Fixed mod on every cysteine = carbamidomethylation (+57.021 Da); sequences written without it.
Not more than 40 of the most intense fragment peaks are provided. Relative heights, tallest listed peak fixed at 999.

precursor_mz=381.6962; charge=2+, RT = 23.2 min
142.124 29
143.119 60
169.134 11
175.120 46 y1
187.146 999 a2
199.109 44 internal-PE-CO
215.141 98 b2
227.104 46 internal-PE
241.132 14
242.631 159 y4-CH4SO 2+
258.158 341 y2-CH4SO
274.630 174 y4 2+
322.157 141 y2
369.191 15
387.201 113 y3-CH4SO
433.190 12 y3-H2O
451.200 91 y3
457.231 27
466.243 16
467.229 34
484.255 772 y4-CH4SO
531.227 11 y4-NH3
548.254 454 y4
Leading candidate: TLPEM[Oxidation]R, 0.50 or TIPEM[Oxidation]R, 0.50

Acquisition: The sample was obtained from Homo sapiens. The proteins underwent trypsin digestion. MS/MS fragmentation: HCD.